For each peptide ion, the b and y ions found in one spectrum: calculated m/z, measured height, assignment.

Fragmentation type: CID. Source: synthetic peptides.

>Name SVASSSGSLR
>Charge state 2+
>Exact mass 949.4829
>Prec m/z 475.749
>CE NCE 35
175.119 : 17 "y1"
187.108 : 351 "b2"
258.145 : 127 "b3"
260.148 : 1 "y5++"
288.203 : 20 "y2"
303.664 : 4 "y6++"
345.177 : 81 "b4"
347.180 : 3 "y7++"
375.235 : 37 "y3"
382.698 : 135 "y8++"
432.209 : 219 "b5"
432.233 : 219 "y9++"
432.257 : 219 "y4"
519.241 : 220 "b6"
519.289 : 220 "y5"
576.262 : 11 "b7"
606.321 : 177 "y6"
663.294 : 9 "b8"
693.353 : 276 "y7"
764.390 : 1000 "y8"
776.378 : 10 "b9"
863.458 : 1 "y9"

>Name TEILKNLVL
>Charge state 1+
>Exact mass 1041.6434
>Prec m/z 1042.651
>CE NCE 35
344.182 : 73 "b3"
344.254 : 73 "y3"
457.266 : 70 "b4"
458.297 : 5 "y4"
585.361 : 60 "b5"
586.392 : 76 "y5"
699.404 : 176 "b6"
699.476 : 176 "y6"
812.488 : 502 "b7"
812.560 : 502 "y7"
911.556 : 1000 "b8"
941.603 : 2 "y8"

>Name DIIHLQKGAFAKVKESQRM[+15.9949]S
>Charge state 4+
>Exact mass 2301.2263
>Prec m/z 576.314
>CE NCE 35
205.097 : 3 "y3++"
229.118 : 196 "b2"
240.134 : 30 "b4++"
253.085 : 19 "y2"
269.126 : 10 "y4++"
283.504 : 7 "b7+++"
294.476 : 5 "y7+++"
296.676 : 13 "b5++"
302.512 : 12 "b8+++"
312.642 : 14 "y5++"
326.191 : 9 "b9+++"
327.499 : 13 "y8+++"
342.202 : 34 "b3"
360.706 : 9 "b6++"
370.197 : 12 "y9+++"
375.213 : 24 "b10+++"
393.877 : 16 "y10+++"
409.186 : 54 "y3"
424.753 : 34 "b7++"
441.211 : 66 "y7++"
441.591 : 66 "b12+++"
453.264 : 71 "b8++"
466.578 : 59 "y12+++"
479.261 : 168 "b4"
488.782 : 91 "b9++"
528.284 : 77 "y14+++"
537.245 : 94 "y4"
554.793 : 148 "y9++"
562.317 : 162 "b10++"
589.337 : 60 "b16+++"
590.311 : 217 "y10++"
592.345 : 154 "b5"
597.835 : 121 "b11++"
624.277 : 183 "y5"
632.023 : 95 "b17+++"
661.883 : 129 "b12++"
663.845 : 273 "y11++"
684.057 : 98 "b18+++"
699.364 : 260 "y12++"
711.417 : 102 "b13++"
720.404 : 269 "b6"
727.875 : 1000 "y13++"
733.069 : 258 "b19+++"
753.320 : 241 "y6"
775.464 : 47 "b14++"
791.922 : 239 "y14++"
848.499 : 138 "b7"
855.951 : 155 "y15++"
881.415 : 147 "y7"
883.502 : 25 "b16++"
905.520 : 14 "b8"
912.493 : 283 "y16++"
947.531 : 6 "b17++"
976.557 : 20 "b9"
980.483 : 48 "y8"
1025.581 : 3 "b18++"
1037.565 : 2 "y18++"
1108.578 : 5 "y9"
1123.626 : 3 "b10"
1179.615 : 1 "y10"
1194.663 : 8 "b11"
1322.758 : 1 "b12"
1326.683 : 1 "y11"
1397.721 : 1 "y12"
1421.826 : 1 "b13"
1454.742 : 1 "y13"

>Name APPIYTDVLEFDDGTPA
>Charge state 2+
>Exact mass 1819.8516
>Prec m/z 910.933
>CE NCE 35
288.155 : 3 "y3"
345.177 : 2 "y4"
379.234 : 42 "b4"
460.204 : 11 "y5"
542.297 : 37 "b5"
575.231 : 68 "y6"
643.345 : 34 "b6"
722.299 : 297 "y7"
758.372 : 27 "b7"
851.342 : 190 "y8"
857.440 : 287 "b8"
964.426 : 142 "y9"
970.524 : 237 "b9"
1063.494 : 15 "y10"
1099.567 : 431 "b10"
1178.521 : 27 "y11"
1246.635 : 194 "b11"
1279.569 : 33 "y12"
1361.662 : 52 "b12"
1442.632 : 75 "y13"
1476.689 : 24 "b13"
1533.711 : 20 "b14"
1634.758 : 1000 "b15"